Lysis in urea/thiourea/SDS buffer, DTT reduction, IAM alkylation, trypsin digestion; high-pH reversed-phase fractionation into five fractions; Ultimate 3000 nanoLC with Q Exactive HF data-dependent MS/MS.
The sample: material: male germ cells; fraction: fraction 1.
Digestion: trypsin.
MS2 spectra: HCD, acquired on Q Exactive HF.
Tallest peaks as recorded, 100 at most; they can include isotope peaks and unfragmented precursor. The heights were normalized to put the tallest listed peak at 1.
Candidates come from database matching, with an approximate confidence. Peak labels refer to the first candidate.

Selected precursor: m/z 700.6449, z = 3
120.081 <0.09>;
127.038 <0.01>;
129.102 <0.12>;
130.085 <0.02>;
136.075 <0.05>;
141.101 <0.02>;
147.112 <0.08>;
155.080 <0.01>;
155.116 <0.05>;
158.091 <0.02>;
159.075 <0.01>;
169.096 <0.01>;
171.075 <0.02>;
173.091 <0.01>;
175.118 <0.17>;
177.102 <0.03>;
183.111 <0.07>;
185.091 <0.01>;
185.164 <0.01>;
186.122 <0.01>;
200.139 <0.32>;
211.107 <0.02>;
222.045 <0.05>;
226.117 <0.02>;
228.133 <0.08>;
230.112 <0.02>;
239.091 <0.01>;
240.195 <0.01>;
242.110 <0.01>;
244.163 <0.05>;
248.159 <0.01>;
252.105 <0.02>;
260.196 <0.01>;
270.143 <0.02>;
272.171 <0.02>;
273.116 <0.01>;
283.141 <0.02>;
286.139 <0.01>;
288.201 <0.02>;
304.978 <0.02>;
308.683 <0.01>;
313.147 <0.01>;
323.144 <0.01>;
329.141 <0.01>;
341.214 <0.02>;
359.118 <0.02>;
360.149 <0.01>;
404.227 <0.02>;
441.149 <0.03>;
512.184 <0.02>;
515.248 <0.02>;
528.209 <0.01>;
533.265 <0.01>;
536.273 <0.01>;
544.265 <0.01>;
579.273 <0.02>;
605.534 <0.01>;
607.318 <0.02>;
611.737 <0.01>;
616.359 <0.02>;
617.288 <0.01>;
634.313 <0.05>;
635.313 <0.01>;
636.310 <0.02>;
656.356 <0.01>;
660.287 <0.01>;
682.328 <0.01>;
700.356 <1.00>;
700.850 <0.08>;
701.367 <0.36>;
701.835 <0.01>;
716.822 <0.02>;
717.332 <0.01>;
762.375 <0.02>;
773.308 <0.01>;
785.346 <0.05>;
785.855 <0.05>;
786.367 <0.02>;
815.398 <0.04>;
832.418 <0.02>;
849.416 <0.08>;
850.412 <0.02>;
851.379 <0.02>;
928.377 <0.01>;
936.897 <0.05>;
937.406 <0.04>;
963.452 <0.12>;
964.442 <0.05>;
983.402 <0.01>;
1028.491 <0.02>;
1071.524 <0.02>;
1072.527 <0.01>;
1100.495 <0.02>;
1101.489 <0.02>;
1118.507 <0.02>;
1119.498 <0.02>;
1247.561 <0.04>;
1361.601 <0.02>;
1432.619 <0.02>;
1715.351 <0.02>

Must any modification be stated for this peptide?
No, none.

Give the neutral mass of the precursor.
2098.913 Da. Working: subtract the proton mass 1.00728 from the m/z, then multiply by 3.

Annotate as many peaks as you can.
y1+ (175.12), y3+ (404.23), y4+ (533.27), y5+ (634.31), y6+ (762.38), y7+ (849.42), y8+ (963.45), y9+ (1100.50), y10+ (1247.56), y11+ (1361.60), y12+ (1432.62), y12++ (716.82), y13++ (785.35), y16++ (936.90), b2+ (228.13), y1-NH3+ (158.09), y4-H2O+ (515.25), y5-NH3+ (617.29), y16-NH3++ (928.38), b2-NH3+ (211.11), b9-NH3+ (983.40), b10-H2O+ (1119.50), a2+ (200.14), int(QT) (230.11), int(HN) (252.11), int(LGD) (286.14), int(HAN) (323.14), int(GDMH) (441.15), immonium F (120.08), y5+ isotope (635.31), y13++ isotope (785.86), y7+ isotope (850.41), y16++ isotope (937.41), y9+ isotope (1101.49)

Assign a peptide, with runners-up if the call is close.
1) NLGDMHANFHNSQTEQTR (0.99)